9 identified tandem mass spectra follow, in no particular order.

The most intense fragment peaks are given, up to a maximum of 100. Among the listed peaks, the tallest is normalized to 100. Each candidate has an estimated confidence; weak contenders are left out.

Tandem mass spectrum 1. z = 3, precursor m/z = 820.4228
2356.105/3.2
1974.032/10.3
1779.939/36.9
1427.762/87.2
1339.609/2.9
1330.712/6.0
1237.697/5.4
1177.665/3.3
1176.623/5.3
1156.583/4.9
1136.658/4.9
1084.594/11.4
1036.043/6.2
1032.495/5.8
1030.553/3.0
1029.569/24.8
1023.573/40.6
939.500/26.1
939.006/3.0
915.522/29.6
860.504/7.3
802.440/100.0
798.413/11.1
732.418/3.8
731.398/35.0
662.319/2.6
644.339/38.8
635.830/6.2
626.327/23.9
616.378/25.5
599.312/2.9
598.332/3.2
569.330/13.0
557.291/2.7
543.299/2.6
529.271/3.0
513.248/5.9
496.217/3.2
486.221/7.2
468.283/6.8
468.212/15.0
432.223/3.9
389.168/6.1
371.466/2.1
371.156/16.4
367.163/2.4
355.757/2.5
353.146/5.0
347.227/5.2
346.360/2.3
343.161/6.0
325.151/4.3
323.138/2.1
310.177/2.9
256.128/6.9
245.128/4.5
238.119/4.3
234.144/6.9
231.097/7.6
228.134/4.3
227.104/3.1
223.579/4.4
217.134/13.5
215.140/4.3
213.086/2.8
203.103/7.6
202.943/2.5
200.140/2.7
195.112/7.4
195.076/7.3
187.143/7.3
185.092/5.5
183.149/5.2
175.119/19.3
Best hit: ETGTPPPPPGTPGPFNLADTNLLR [0.99]
Molecular formula: C110H171N29O35 | Precursor mass error: -1.1 ppm | Protein: Putative methyltransferase type 11 (NVIE_027650, A0A060HUD7) | Protein's organism: Nitrososphaera viennensis | Observed mass: 2458.247 Da
Peaks accounted for:
y(1)+ +R	175.12
y(5)+	616.38
y(6)+ +D	731.40
y(7)+ +A	802.44
y(8)+ +L	915.52
y(9)+ +N	1029.57
y(10)+ +F	1176.62
y(12)+ +GP	1330.71
y(13)+ +P	1427.76
y(17)+	1779.94
y(18)++ +P	939.01
y(19)+ +P	1974.03
y(20)++ +P	1036.04
b(2)+ +ET	231.10
b(4)+ +GT	389.17
b(5)+ +P	486.22
b(11)+	1032.50
y(23)-H2O++	1156.58
b(2)-H2O+	213.09
b(4)-H2O+	371.16
b(5)-H2O+	468.21
b(7)-H2O+	662.32
a(2)+	203.10
internal PP	195.11
internal NL-CO	200.14
internal PF-CO	217.13
internal NL	228.13
internal GTP-H2O	238.12
internal PF	245.13
internal GTP	256.13
internal PGPFN	513.25
internal PGPFNL	626.33

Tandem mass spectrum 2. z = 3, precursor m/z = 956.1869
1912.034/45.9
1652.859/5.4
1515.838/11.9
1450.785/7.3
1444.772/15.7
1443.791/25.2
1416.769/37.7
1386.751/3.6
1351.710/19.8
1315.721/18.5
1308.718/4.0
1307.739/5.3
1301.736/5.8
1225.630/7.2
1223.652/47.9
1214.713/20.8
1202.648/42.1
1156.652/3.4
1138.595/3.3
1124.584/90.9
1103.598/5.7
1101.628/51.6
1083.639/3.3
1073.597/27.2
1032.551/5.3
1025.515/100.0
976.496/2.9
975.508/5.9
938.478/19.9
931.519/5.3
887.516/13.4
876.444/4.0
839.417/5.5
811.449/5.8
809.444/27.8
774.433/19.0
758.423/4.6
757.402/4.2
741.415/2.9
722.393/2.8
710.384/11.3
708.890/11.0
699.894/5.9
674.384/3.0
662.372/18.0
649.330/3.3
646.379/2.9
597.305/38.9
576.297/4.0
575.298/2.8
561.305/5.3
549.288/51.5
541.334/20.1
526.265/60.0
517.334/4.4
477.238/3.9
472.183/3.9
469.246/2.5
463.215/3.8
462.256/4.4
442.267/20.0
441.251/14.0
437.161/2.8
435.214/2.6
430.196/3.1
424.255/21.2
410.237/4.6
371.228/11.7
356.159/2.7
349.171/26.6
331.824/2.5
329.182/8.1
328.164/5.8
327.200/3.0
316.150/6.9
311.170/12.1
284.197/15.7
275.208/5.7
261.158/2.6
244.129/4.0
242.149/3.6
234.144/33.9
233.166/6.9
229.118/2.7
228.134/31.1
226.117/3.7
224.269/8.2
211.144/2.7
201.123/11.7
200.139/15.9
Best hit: AVLSAVAFDKVLSDVQVVSEFISLDSK [0.99]
Molecular formula: C130H212N30O42 | Precursor mass error: +0.5 ppm | Protein: DNA polymerase sliding clamp (pcn, A0A060HU81) | Protein's organism: Nitrososphaera viennensis | Observed mass: 2865.539 Da
Peaks accounted for:
y(2)+ +SK	234.14
y(3)+ +D	349.17
y(4)+ +L	462.26
y(5)+ +S	549.29
y(6)+ +I	662.37
y(7)+ +F	809.44
y(8)+ +E	938.48
y(9)+ +S	1025.52
y(10)+ +V	1124.58
y(11)+ +V	1223.65
y(12)+ +Q	1351.71
y(13)+ +V	1450.79
b(3)+ +AVL	284.20
b(4)+ +S	371.23
b(5)+ +A	442.27
b(6)+ +V	541.33
b(11)+	1101.63
b(12)+ +L	1214.71
b(13)+ +S	1301.74
b(14)+ +D	1416.77
b(14)++	708.89
b(15)+ +V	1515.84
b(15)++	758.42
b(5)-H2O+	424.26
b(19)-NH3+	1912.03
internal VQ-CO	200.14
internal LS	201.12
internal VQ	228.13
internal LD	229.12
internal FI-CO	233.17
internal AVA	242.15
internal DK	244.13
internal FI	261.16
internal LSD	316.15
internal SAVA	329.18
internal SDVQ	430.20
internal VSEF	463.22

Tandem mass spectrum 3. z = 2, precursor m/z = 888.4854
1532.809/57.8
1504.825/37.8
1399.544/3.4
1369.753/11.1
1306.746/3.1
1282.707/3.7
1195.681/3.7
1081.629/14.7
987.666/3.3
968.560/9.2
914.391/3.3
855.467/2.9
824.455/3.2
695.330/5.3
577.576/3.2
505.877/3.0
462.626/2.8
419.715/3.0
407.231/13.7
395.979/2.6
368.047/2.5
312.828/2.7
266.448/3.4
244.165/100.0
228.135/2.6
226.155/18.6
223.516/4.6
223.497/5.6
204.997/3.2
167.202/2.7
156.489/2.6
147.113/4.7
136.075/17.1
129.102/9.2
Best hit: RLLGQSAEIINSSYPK [0.99]
Molecular formula: C78H130N22O25 | Precursor mass error: -0.8 ppm | Protein: D-lactate dehydrogenase (cytochrome) (NVIE_003810, A0A060HG47) | Protein's organism: Nitrososphaera viennensis | Observed mass: 1774.956 Da
Peaks accounted for:
y(1)+ +K	147.11
y(2)+ +P	244.17
y(3)+ +Y	407.23
y(6)+ +NSS	695.33
b(8)+	855.47
b(9)+ +I	968.56
b(10)+ +I	1081.63
b(11)+ +N	1195.68
b(12)+ +S	1282.71
b(13)+ +S	1369.75
b(14)+ +Y	1532.81
y(1)-H2O+	129.10
y(2)-H2O+	226.16
internal IN	228.14
Y immonium	136.08

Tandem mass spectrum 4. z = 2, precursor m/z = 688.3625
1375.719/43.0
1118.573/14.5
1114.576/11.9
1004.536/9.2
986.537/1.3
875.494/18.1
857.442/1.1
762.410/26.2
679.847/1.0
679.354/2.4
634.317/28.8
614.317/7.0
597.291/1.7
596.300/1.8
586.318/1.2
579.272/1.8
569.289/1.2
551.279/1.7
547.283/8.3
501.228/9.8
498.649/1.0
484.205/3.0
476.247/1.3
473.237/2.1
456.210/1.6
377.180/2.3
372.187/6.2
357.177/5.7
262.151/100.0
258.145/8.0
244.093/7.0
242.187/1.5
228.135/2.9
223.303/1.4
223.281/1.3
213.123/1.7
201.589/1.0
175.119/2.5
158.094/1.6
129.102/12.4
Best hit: SGLNELKSAVDSR [0.99]
Molecular formula: C56H98N18O22 | Precursor mass error: +0.1 ppm | Protein: Uncharacterized protein (NVIE_014250, A0A060HK41) | Protein's organism: Nitrososphaera viennensis | Observed mass: 1374.710 Da
Peaks accounted for:
y(1)+ +R	175.12
y(2)+ +S	262.15
y(3)+ +D	377.18
y(4)+ +V	476.25
y(5)+ +A	547.28
y(6)+ +S	634.32
y(7)+ +K	762.41
y(8)+ +L	875.49
y(9)+ +E	1004.54
y(10)+ +N	1118.57
b(3)+ +SGL	258.15
b(4)+ +N	372.19
b(5)+ +E	501.23
b(6)+ +L	614.32
b(11)+	1114.58
y(1)-NH3+	158.09
y(10)-NH3++	551.28
b(5)-NH3+	484.21
b(6)-H2O+	596.30
b(6)-NH3+	597.29
a(5)+	473.24
a(6)+	586.32
p-H2O++	679.35
p-NH3++	679.85
p+	1375.72
internal LN	228.14
internal LK	242.19
internal NE	244.09
internal LNE	357.18

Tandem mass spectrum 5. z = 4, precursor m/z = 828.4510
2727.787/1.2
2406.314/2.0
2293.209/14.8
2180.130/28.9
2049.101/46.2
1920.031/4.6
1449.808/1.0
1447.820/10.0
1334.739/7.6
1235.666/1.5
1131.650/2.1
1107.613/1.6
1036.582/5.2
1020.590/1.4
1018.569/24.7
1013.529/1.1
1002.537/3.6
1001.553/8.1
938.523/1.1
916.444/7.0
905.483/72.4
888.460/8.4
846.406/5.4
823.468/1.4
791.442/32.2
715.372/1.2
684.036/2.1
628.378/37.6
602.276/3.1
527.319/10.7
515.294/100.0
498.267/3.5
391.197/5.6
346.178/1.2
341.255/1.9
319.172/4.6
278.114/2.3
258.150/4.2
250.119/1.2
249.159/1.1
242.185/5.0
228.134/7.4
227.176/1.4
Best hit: IKVADGPAANVAQVLKDTGAEMLLNYLPVGSR [0.99]
Molecular formula: C146H244N40O45S | Precursor mass error: -0.2 ppm | Protein: Myo-inositol-1-phosphate synthase (ino, A0A060HMU4) | Protein's organism: Nitrososphaera viennensis | Observed mass: 3309.775 Da
Peaks accounted for:
y(3)+ +GSR	319.17
y(5)+ +PV	515.29
y(5)++	258.15
y(6)+ +L	628.38
y(7)+ +Y	791.44
y(8)+ +N	905.48
y(9)+ +L	1018.57
y(10)+ +L	1131.65
b(2)+ +IK	242.19
b(3)+ +V	341.26
b(5)+ +AD	527.32
b(9)+	823.47
b(11)+ +NV	1036.58
b(12)+ +A	1107.61
b(13)+ +Q	1235.67
b(14)+ +V	1334.74
b(15)+ +L	1447.82
b(20)+	1920.03
b(21)+ +E	2049.10
b(22)+ +M	2180.13
b(23)+ +L	2293.21
b(24)+ +L	2406.31
y(5)-NH3+	498.27
y(8)-NH3+	888.46
y(9)-NH3+	1001.55
internal LL	227.18
internal QV	228.13
internal NY-CO	250.12
internal NY	278.11
internal LNY	391.20

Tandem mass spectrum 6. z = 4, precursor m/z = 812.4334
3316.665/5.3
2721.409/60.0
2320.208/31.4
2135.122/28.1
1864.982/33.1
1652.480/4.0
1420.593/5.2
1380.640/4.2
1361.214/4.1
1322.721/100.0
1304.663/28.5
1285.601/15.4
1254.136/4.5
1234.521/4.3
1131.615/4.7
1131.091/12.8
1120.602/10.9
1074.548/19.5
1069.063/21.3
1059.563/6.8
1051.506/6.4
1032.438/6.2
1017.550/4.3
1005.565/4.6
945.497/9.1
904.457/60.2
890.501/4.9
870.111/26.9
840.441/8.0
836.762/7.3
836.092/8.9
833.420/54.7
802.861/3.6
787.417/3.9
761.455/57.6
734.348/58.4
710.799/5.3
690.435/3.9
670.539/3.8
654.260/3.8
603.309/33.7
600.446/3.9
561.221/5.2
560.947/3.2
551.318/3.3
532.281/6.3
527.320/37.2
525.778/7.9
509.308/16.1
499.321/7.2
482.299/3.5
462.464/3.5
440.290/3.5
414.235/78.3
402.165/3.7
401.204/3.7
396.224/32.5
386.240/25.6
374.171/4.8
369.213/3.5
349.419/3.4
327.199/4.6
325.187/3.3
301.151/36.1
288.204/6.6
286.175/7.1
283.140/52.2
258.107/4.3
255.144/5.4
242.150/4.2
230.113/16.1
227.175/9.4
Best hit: GATALIITGENAGNVGKIEDFREGLFSLPTR [0.90]
Molecular formula: C143H232N40O46 | Precursor mass error: +0.0 ppm | Protein: Small ribosomal subunit protein eS4 (rps4e, A0A060HNA0) | Protein's organism: Nitrososphaera viennensis | Observed mass: 3245.704 Da
Peaks accounted for:
y(8)+	890.50
y(11)+ +FRE	1322.72
y(14)++ +IED	840.44
y(16)+ +GK	1864.98
y(19)+ +GNV	2135.12
y(21)+ +NA	2320.21
y(23)+++ +GE	836.09
b(3)+ +GAT	230.11
b(4)+ +A	301.15
b(5)+ +L	414.24
b(6)+ +I	527.32
y(19)-NH3++	1059.56
b(4)-H2O+	283.14
b(5)-H2O+	396.22
b(6)-H2O+	509.31
a(5)+	386.24
a(6)+	499.32
internal LI	227.18
internal TAL	286.18
internal ITGE	401.20
internal TGEN	402.17

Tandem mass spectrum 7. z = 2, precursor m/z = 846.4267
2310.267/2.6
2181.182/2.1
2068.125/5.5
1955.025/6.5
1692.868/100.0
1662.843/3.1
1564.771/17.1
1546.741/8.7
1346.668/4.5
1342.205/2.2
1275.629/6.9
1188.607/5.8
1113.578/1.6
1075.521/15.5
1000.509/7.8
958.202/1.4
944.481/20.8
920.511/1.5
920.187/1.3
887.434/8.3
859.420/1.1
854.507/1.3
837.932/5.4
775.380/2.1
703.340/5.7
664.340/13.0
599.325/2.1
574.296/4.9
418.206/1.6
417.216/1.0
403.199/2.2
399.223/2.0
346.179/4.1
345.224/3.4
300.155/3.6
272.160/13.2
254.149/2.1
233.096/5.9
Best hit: TMLASLMGLAEGVENR [0.99]
Molecular formula: C70H122N20O24S2 | Precursor mass error: +0.4 ppm | Protein: Acetyl-CoA synthetase (ADP-forming) (NVIE_024650, A0A060HJJ1) | Protein's organism: Nitrososphaera viennensis | Observed mass: 1690.839 Da
Peaks accounted for:
y(3)+ +ENR	418.21
y(5)+ +GV	574.30
y(6)+ +E	703.34
y(9)+ +GLA	944.48
y(10)+ +M	1075.52
y(11)+ +L	1188.61
y(12)+ +S	1275.63
y(13)+ +A	1346.67
b(2)+ +TM	233.10
b(3)+ +L	346.18
b(4)+ +A	417.22
b(6)-H2O+	599.33
internal LAS-H2O	254.15
internal LAS	272.16
internal MLAS	403.20

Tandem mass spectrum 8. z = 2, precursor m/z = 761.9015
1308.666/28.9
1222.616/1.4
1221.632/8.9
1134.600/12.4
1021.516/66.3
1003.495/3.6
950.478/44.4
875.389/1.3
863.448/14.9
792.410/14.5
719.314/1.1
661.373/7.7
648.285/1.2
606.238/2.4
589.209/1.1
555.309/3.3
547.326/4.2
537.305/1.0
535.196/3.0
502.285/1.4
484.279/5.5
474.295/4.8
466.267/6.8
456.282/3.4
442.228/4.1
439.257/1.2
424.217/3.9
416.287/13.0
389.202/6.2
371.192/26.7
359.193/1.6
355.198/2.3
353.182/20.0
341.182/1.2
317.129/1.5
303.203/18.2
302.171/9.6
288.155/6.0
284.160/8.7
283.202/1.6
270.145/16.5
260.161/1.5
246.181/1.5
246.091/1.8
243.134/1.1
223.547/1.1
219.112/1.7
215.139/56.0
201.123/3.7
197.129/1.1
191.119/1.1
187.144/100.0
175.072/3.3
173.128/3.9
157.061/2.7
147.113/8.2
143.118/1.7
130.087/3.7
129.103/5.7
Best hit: TLSSIASAMNMIGVK [0.99]
Molecular formula: C64H115N17O21S2 | Precursor mass error: -0.7 ppm | Protein: Uncharacterized aminotransferase OR putativesoluble hydrogenase, small subunit (NVIE_011960, A0A060HFQ8) | Protein's organism: Nitrososphaera viennensis | Observed mass: 1521.788 Da
Peaks accounted for:
y(1)+ +K	147.11
y(2)+ +V	246.18
y(3)+ +G	303.20
y(4)+ +I	416.29
y(5)+ +M	547.33
y(6)+ +N	661.37
y(7)+ +M	792.41
y(8)+ +A	863.45
y(9)+ +S	950.48
y(10)+ +A	1021.52
y(11)+ +I	1134.60
y(12)+ +S	1221.63
y(13)+ +S	1308.67
b(2)+ +TL	215.14
b(3)+ +S	302.17
b(4)+ +S	389.20
b(5)+ +I	502.29
y(1)-H2O+	129.10
y(1)-NH3+	130.09
b(2)-H2O+	197.13
b(3)-H2O+	284.16
b(4)-H2O+	371.19
b(5)-H2O+	484.28
b(6)-H2O+	555.31
a(2)+	187.14
a(5)+	474.30
internal SS-H2O	157.06
internal LS-CO	173.13
internal SS	175.07
internal LS	201.12
internal MN	246.09
internal LSS-H2O	270.15
internal LSS	288.16
internal AMN	317.13
internal SSIA	359.19

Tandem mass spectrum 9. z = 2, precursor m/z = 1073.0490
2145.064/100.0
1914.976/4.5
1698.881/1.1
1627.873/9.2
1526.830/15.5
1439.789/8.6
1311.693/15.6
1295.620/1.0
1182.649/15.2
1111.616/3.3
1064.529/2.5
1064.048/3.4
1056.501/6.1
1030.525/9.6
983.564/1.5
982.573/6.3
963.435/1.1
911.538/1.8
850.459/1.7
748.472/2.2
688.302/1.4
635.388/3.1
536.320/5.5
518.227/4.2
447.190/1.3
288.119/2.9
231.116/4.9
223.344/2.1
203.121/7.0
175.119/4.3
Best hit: MVTDATSKEAEAYLVTFLR [0.99]
Molecular formula: C95H153N23O31S | Precursor mass error: +0.5 ppm | Protein: Cupin type-2 domain-containing protein (NVIE_011740, A0A060HQI6) | Protein's organism: Nitrososphaera viennensis | Observed mass: 2144.083 Da
Peaks accounted for:
y(1)+ +R	175.12
y(4)+ +TFL	536.32
y(5)+ +V	635.39
y(6)+ +L	748.47
y(7)+ +Y	911.54
y(8)+ +A	982.57
y(9)+ +E	1111.62
y(10)+ +A	1182.65
y(11)+ +E	1311.69
y(12)+ +K	1439.79
y(13)+ +S	1526.83
y(14)+ +T	1627.87
y(17)+ +TDA	1914.98
b(2)+ +MV	231.12
b(4)+ +TD	447.19
b(5)+ +A	518.23
b(9)+	963.44
b(7)-H2O+	688.30
a(2)+	203.12
p-H2O++	1064.05
p-NH3++	1064.53
internal TDA	288.12

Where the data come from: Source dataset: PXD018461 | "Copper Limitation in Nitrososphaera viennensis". Sample source (organism): Nitrososphaera viennensis EN76. Enzyme used for proteolysis: trypsin. MS instrument: Q Exactive Plus. Multiply charged fragments may be listed at their singly charged m/z, since the data were charge-deconvoluted.